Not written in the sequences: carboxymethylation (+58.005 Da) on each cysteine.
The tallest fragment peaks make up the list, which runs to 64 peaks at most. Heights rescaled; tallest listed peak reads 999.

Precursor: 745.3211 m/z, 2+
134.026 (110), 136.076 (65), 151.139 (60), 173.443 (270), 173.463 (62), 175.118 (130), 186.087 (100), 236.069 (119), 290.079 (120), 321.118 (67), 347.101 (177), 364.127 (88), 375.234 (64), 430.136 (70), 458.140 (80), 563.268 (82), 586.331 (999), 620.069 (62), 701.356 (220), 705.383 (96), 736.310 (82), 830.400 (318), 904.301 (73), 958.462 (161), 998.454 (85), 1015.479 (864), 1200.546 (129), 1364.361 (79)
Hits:
* GACGQGQEDPNSLR (prob. 0.99)
Elemental formula: C57H92N20O25S | Monoisotopic mass: 1488.6263 Da | Error: +0.9 ppm | From protein: Serine protease HTRA1 (HTRA1, Q92743) | Residues: 153-166 | Taxon: Homo sapiens | Observed mass: 1488.628 Da
Identified fragments: 175.12 [y(1)+], 186.09 [int(GQ)], 290.08 [b(3)+], 347.10 [b(4)+], 375.23 [y(3)+], 458.14 [b(5)-NH3+], 563.27 [y(10)-H2O++], 586.33 [y(5)+], 701.36 [y(6)+], 736.31 [prec-H2O++], 830.40 [y(7)+], 904.30 [b(9)+], 958.46 [y(8)+], 998.45 [y(9)-NH3+], 1015.48 [y(9)+], 1200.55 [y(11)+]

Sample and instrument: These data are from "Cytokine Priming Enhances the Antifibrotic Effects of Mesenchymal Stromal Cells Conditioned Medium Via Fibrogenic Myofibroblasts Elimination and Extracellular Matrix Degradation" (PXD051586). The analysed material came from Homo sapiens. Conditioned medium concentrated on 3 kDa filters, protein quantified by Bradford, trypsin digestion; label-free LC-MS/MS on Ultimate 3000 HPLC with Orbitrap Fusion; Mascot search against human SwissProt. The sample: strain: adipose-derived mesenchymal stromal cells; material: conditioned medium; treatment: none (resting); extract: proteins retained on 3 kDa filter. Enzyme used for proteolysis: trypsin. The mass spectrometer was Orbitrap Fusion.